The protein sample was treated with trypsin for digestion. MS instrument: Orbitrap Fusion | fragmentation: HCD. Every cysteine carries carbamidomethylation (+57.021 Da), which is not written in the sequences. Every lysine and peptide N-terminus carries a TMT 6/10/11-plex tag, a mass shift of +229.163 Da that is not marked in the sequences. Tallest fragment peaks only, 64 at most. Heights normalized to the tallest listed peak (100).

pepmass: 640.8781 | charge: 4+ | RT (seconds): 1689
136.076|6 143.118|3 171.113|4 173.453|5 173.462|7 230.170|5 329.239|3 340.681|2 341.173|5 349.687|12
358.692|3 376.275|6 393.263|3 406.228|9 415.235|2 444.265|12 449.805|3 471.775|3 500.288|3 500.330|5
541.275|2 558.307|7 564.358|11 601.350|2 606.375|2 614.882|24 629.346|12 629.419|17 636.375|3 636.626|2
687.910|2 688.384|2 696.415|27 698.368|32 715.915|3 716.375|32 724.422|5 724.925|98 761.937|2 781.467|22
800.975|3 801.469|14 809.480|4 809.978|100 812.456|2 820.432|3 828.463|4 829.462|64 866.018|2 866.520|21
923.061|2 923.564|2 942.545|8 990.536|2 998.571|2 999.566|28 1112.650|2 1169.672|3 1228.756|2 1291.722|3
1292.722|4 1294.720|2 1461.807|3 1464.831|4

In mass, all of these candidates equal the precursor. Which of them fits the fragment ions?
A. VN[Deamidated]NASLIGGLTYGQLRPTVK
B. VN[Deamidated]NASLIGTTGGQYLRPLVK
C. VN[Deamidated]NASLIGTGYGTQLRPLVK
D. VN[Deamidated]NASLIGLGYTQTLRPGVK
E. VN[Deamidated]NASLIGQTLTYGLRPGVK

Answer: D
Matched ions (b and y): 16 for A, 13 for B, 13 for C, 24 for D and 16 for E.

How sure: 95%
Fragment ions: 136.08 -> immonium Y | 143.12 -> int(IG-CO) | 171.11 -> int(IG) | 230.17 -> intact tag | 329.24 -> b1 | 376.28 -> y1 | 393.26 -> y5^2 | 444.27 -> b2 | 449.81 -> y6^2 | 500.33 -> y7^2 | 558.31 -> b3 | 564.36 -> y8^2 | 601.35 -> a4 | 606.38 -> y9-NH3^2 | 614.88 -> y9^2 | 629.35 -> b4 | 629.42 -> y4 | 636.38 -> prec-H2O^4 | 636.63 -> prec-NH3^4 | 688.38 -> a5 | 696.42 -> y10^2 | 698.37 -> b5-H2O | 715.92 -> y11-H2O^2 | 716.38 -> b5 | 724.93 -> y11^2 | 781.47 -> y12^2 | 800.98 -> y13-H2O^2 | 801.47 -> y13-NH3^2 | 809.98 -> y13^2 | 829.46 -> b6 | 866.52 -> y14^2 | 923.06 -> y15^2 | 923.56 -> y15^2+i | 942.55 -> b7 | 999.57 -> b8 | 1112.65 -> b9 | 1169.67 -> b10 | 1228.76 -> y9